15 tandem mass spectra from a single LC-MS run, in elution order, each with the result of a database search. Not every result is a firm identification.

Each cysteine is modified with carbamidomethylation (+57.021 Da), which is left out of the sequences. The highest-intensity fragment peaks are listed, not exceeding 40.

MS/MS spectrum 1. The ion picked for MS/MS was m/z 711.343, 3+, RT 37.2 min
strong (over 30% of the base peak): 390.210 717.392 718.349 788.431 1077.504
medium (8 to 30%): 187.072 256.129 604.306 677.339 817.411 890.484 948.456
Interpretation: GRDGYKYSDAETAIVDGASR at M+1 90%
Intensity explained: 48%; Backbone bonds with an ion: 5 of 19; Neutral mass: 2131.007 Da (M+1 peak); Residues whose order the peaks leave open: G1-K6, Y7-T12, V15-D16, G17-R20
Fragment ions: y4 (390.210), y6 (604.306), y7 (717.392), y8 (788.431), b6 (677.339), int DA (187.072)

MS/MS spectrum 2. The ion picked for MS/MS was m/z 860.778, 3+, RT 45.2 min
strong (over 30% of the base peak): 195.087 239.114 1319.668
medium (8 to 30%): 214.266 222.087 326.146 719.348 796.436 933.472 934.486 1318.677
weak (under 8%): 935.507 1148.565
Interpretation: THSAGSLRAEHIGQTVTLSGWVDR at M+2 60%; or none of these 40%
Neutral mass: 2579.312 Da (M+2 peak)
Fragment ions: y6 (719.348), y8 (933.472), y12 (1318.677), b2 (239.114), b3 (326.146)

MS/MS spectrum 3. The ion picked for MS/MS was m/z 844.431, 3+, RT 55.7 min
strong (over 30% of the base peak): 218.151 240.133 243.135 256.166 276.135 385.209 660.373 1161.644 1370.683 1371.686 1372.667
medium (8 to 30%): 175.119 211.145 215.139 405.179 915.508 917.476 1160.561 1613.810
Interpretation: AALEKFQELEPDENPRAELMAK at M+2 90%
Intensity explained: 71%; Backbone bonds with an ion: 8 of 21; Neutral mass: 2530.271 Da (M+2 peak); Residues whose order the peaks leave open: A1-L3, K5-F6, Q7-E8, L9-E10, P11-D12, E13-N14, P15-M20, A21-K22
Fragment ions: y2 (218.151), y8 (915.508), y12 (1370.683), b3 (256.166), b4 (385.209), b6 (660.373), b8 (917.476), b12 (1371.686), int LE-CO (215.139), int LE (243.135), int FQ (276.135), int FQE (405.179)

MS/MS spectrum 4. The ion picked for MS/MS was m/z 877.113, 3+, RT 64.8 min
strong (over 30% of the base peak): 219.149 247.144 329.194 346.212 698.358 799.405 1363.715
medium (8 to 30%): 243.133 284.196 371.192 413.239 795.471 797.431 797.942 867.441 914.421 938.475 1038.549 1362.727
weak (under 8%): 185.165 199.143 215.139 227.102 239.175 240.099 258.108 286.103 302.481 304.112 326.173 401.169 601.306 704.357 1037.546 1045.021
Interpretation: AVIEQYESDPRVTLLDTPSGGGAPR at M+1 90%
Intensity explained: 27%; Backbone bonds with an ion: 8 of 24; Neutral mass: 2628.317 Da (M+1 peak); Residues whose order the peaks leave open: A1-I3, Q5-Y6, E7-D9, P10-L15, S19-R25
Fragment ions: y7 (601.306), y8 (698.358), y9 (799.405), y10 (914.421), y16(2+) (797.431), b3 (284.196), b4 (413.239), b6 (704.357), int IEQ (371.192), int DTPS (401.169)

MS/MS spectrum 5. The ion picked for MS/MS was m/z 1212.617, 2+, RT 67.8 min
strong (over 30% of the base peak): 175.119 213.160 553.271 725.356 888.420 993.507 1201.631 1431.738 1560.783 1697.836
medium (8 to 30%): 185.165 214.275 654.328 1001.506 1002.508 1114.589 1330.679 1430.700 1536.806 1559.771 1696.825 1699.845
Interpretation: VILGSGAEHETQSLIYATGSAYR at M+1 99%
Intensity explained: 79%; Backbone bonds with an ion: 12 of 22; Neutral mass: 2423.219 Da (M+1 peak); Residues whose order the peaks leave open: V1-I2, L3-E8, T11-Q12, G19-Y22
Fragment ions: y1 (175.119), y5 (553.271), y6 (654.328), y7 (725.356), y8 (888.420), y9 (1001.506), y10 (1114.589), y11 (1201.631), y14 (1559.771), y15 (1696.825), b2 (213.160), b10 (993.507), a2 (185.165), y9 iso1 (1002.508), y14 iso1 (1560.783), y15 iso1 (1697.836)

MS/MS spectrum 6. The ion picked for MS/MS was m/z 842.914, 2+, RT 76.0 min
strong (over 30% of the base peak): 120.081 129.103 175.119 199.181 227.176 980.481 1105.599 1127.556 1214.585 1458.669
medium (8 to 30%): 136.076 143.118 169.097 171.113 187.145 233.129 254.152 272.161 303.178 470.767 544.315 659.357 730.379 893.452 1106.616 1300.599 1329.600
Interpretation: LLEDSFSYAN(+0.98)QLGAR 90%; or LLEDSFSYANQ(+0.98)LGAR 5%
Positional isomers that this scan does not fully resolve.
Intensity explained: 73%; Backbone bonds with an ion: 11 of 14; Neutral mass: 1683.813 Da; Residues whose order the peaks leave open: Q11-L12, G13-A14
Fragment ions under the best match: y1 (175.119), y3 (303.178), y5 (544.315), y6 (659.357), y7 (730.379), y8 (893.452), y9 (980.481), y10 (1127.556), y11 (1214.585), y12 (1329.600), y13 (1458.669), b2 (227.176), a2 (199.181), int LG-CO (143.118), int LG (171.113), F immonium (120.081), Y immonium (136.076)

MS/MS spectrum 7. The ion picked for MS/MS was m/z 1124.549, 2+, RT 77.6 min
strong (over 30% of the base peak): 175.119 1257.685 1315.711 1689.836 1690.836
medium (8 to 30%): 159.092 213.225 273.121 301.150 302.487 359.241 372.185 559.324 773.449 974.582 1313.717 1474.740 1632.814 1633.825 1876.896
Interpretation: VSNAWGGTCGPGETVTIAEAIR at M+2 65%; or VSNAWGSACGPGETVTIAEAIR at M+2 25%
More than one peptide fits the precursor and some of the fragments.
Neutral mass: 2247.083 Da (M+2 peak)
Fragment ions under the best match: y1 (175.119), y3 (359.241), y5 (559.324), y7 (773.449), y13 (1313.717), b3 (301.150), b4 (372.185), int SNA (273.121), W immonium (159.092)

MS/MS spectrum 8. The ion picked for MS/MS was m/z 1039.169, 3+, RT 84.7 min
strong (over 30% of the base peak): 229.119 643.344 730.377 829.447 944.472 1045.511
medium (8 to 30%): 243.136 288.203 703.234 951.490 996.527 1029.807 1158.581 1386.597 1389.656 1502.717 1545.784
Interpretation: VEEQNEDTRAVDLLNDDLTDVSPEEIR at M+1 90%
Intensity explained: 85%; Backbone bonds with an ion: 10 of 26; Neutral mass: 3114.485 Da (M+1 peak); Residues whose order the peaks leave open: V1-E2, E3-D12, N15-D17, P23-E25, I26-R27
Fragment ions: y2 (288.203), y5 (643.344), y6 (730.377), y7 (829.447), y8 (944.472), y9 (1045.511), y10 (1158.581), y13 (1502.717), b2 (229.119), b12 (1386.597), int EI (243.136)

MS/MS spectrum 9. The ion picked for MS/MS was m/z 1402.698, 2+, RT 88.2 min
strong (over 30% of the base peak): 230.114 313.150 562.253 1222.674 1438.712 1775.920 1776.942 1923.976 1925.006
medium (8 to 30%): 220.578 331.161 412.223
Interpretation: TQTVFMGDFPLQTDKGTFIINGSER at M+2 45%; or TQTVFMGDFPLQTDKGTFIIN(+0.98)GSER at M+1 15%; or none of these 40%
The 1 Da shift has two readings: isotope or deamidation.
Neutral mass: 2803.381 Da (M+2 peak)
Fragment ions under the best match: y5 (562.253), y16 (1775.920), b2 (230.114), b3 (331.161), b3-H2O (313.150), b4-H2O (412.223)

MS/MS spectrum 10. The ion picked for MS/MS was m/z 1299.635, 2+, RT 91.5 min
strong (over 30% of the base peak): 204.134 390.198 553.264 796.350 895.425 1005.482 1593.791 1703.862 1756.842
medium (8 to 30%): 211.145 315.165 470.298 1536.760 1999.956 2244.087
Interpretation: IKLDDEQYGALEDLVVNEYGEGK at M+1 90%
Intensity explained: 60%; Backbone bonds with an ion: 7 of 22; Neutral mass: 2597.255 Da (M+1 peak); Residues whose order the peaks leave open: I1-D4, D5-Y8, G9-V15, N17-E18, G20-E21, G22-K23
Fragment ions: y2 (204.134), y4 (390.198), y5 (553.264), y7 (796.350), y8 (895.425), b4 (470.298), b8 (1005.482), y3-H2O (315.165)

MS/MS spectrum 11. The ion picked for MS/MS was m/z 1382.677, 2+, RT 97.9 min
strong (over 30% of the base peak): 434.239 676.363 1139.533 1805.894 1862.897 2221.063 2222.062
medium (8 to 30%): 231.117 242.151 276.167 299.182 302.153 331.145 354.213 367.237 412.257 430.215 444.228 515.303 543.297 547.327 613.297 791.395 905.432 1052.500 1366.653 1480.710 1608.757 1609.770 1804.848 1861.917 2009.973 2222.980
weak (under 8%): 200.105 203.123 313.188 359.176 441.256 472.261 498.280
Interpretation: MVAAGLPDFGPVQ(+0.98)NNISFNDEIGTTR 45%; or MVAAGLPDFGPVQNNISFNDEIGTTR at M+1 40%; or none of these 15%
The 1 Da shift has two readings: isotope or deamidation.
Neutral mass: 2763.339 Da
Fragment ions under the best match: y2 (276.167), y4 (434.239), y5 (547.327), y6 (676.363), y7 (791.395), y8 (905.432), y9 (1052.500), y10 (1139.533), y12 (1366.653), y13 (1480.710), y14 (1609.770), y16 (1805.894), y17 (1862.897), y18 (2009.973), y20 (2222.062), b2 (231.117), b3 (302.153), b5 (430.215), b6 (543.297), b16-NH3 (1608.757), a2 (203.123), a6 (515.303), int AAG (200.105), int VAA (242.151), int AAGL (313.188), int PDFGPV (613.297)

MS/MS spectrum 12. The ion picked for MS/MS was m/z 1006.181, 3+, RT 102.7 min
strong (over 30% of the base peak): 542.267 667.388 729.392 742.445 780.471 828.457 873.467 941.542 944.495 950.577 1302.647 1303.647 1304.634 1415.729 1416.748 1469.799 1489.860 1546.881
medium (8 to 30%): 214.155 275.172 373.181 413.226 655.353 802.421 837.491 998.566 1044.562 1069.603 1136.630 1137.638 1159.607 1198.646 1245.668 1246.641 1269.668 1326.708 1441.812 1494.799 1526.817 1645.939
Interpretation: RNSPLVIGLGEGENYLGSDVAAFIEHTR at M+2 50%; or RNSPLVIGLGEGEN(+0.98)YLGSDVAAFIEHTR at M+1 35%
The 1 Da shift has two readings: isotope or deamidation.
Neutral mass: 3015.521 Da (M+2 peak)
Fragment ions under the best match: y3 (413.226), y4 (542.267), y5 (655.353), y6 (802.421), y7 (873.467), y8 (944.495), y12 (1302.647), y13 (1415.729), b6 (667.388), b7 (780.471), b8 (837.491), b9 (950.577), y12 iso1 (1303.647)

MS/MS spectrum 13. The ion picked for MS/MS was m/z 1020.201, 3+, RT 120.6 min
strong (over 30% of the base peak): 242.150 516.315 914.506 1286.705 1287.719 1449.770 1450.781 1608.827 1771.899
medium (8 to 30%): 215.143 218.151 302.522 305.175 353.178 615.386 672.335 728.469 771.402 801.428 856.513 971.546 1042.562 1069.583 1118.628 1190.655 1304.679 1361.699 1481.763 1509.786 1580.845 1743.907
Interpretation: GYRPVVEIQFDGFVYPAFDQIVAQVAK at M+2 99%
Intensity explained: 72%; Backbone bonds with an ion: 14 of 26; Neutral mass: 3057.581 Da (M+2 peak); Residues whose order the peaks leave open: G1-E7, F10-D11, F13-V14, P16-A17, A23-V25, A26-K27
Fragment ions: y2 (218.151), y5 (516.315), y6 (615.386), y7 (728.469), y8 (856.513), y9 (971.546), y10 (1118.628), y12 (1286.705), y13 (1449.770), b7 (801.428), b8 (914.506), b9 (1042.562), b11 (1304.679), b12 (1361.699), b12-H2O(2+) (672.335), int IQ (242.150), y12 iso1 (1287.719), y13 iso1 (1450.781)

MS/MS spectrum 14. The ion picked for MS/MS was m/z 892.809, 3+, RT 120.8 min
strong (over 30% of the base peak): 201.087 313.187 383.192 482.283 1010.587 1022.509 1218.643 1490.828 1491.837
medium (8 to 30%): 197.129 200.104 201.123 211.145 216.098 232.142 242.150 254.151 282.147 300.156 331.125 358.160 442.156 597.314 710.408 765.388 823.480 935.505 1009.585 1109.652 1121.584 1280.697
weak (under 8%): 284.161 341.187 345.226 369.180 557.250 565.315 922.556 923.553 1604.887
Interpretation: EAVSQDELQALPLGDVSVLLDHLGR at M+2 98%
Intensity explained: 64%; Backbone bonds with an ion: 12 of 24; Neutral mass: 2675.405 Da (M+2 peak); Residues whose order the peaks leave open: E1-A2, S4-L11, P12-L13, G14-V16, G24-R25
Fragment ions: y2 (232.142), y3 (345.226), y4 (482.283), y5 (597.314), y6 (710.408), y7 (823.480), y8 (922.556), y9 (1009.585), y12 (1280.697), y14 (1490.828), b2 (201.087), b3 (300.156), b3-H2O (282.147), b4-H2O (369.180), int LQA (313.187), int SQD (331.125), int DEL (358.160), int PLGD (383.192), y8 iso1 (923.553), y9 iso1 (1010.587), y14 iso1 (1491.837)

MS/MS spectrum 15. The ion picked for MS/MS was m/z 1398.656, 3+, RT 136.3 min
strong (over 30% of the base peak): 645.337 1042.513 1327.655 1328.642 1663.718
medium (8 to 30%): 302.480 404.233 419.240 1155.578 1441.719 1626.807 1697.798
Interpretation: ADPADFEAN(+0.98)PEKYDVPDSVVGFMAGELGDLPGGWPEPFR at M+1 35%; or ADPADFEANPEKYDVPDSVVGFMAGELGDLPGGWPEPFR at M+2 25%; or none of these 40%
The 1 Da shift has two readings: isotope or deamidation.
Neutral mass: 4192.946 Da (M+1 peak)
Fragment ions under the best match: y3 (419.240), y5 (645.337), y9 (1042.513), y10 (1155.578), y12 (1327.655), y15 (1626.807), y16 (1697.798), b15 (1663.718)

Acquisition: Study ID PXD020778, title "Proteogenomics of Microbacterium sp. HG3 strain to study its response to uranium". Sample: Microbacterium sp. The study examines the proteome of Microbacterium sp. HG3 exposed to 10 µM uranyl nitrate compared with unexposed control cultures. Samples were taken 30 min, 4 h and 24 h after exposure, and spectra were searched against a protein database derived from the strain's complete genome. Experimental condition: strain: HG3. Enzyme: trypsin. Analysis was carried out on Q Exactive HF.